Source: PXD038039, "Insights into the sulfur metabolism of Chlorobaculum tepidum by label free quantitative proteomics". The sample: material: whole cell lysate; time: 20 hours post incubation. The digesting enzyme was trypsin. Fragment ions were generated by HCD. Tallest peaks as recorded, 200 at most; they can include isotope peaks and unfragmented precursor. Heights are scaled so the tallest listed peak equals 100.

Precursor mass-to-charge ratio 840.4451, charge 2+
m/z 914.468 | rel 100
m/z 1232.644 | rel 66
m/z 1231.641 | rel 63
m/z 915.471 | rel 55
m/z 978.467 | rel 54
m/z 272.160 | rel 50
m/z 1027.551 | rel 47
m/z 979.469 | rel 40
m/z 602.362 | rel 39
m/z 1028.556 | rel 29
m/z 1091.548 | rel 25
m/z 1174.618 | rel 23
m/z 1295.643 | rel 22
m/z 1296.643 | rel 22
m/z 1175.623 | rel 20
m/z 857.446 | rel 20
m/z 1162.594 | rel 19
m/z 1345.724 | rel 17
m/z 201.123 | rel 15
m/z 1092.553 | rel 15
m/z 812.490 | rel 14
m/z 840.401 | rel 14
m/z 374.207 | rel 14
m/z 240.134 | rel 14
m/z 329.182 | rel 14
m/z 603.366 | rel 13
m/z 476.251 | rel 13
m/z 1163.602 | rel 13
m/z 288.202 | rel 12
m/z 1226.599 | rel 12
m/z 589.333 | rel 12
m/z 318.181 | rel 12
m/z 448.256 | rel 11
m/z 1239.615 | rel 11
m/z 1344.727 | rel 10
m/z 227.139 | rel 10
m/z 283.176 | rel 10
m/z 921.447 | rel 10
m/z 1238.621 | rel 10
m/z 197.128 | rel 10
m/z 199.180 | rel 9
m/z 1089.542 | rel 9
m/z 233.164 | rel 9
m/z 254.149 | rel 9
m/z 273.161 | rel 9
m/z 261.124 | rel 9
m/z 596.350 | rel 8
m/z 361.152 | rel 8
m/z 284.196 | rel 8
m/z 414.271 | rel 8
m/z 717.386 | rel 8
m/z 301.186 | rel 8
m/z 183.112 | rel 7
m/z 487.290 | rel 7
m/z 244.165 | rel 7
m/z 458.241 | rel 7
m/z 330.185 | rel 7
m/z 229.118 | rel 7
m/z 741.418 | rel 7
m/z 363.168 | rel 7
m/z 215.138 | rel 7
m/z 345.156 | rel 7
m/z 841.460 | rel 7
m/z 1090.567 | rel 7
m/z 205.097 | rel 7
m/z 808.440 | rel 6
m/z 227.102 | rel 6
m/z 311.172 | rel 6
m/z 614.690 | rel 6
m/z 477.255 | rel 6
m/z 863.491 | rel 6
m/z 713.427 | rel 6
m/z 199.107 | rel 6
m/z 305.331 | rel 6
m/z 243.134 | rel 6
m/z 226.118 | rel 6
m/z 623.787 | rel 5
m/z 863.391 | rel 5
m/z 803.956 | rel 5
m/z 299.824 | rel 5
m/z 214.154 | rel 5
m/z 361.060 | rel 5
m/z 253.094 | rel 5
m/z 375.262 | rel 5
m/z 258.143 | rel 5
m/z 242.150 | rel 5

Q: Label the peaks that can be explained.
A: [(288.202, "y2"), (602.362, "y5"), (717.386, "y6"), (921.447, "y8"), (978.467, "y9"), (1091.548, "y10"), (1238.621, "y11"), (1295.643, "y12"), (272.160, "b3"), (589.333, "b6"), (857.446, "y8-CH4SO"), (914.468, "y9-CH4SO"), (1027.551, "y10-CH4SO"), (1174.618, "y11-CH4SO"), (1231.641, "y12-CH4SO"), (1344.727, "y13-CH4SO"), (254.149, "b3-H2O"), (244.165, "a3"), (808.440, "parent-CH4SO++"), (284.196, "internal GII"), (318.181, "internal IGF"), (273.161, "b3 13C"), (603.366, "y5 13C"), (915.471, "y9-CH4SO 13C"), (979.469, "y9 13C"), (1028.556, "y10-CH4SO 13C"), (1092.553, "y10 13C"), (1175.623, "y11-CH4SO 13C"), (1232.644, "y12-CH4SO 13C"), (1239.615, "y11 13C"), (1296.643, "y12 13C")]

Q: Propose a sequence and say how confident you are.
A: TGIIGFIGGM[Oxidation]DSNIIR (0.98)

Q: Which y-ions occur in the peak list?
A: y2, y5, y6, y8, y9, y10, y11 and y12.

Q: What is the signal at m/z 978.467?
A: m/z 978.467 is due to y9, that is, the last 9 residues (GGMDSNIIR), charge 1+.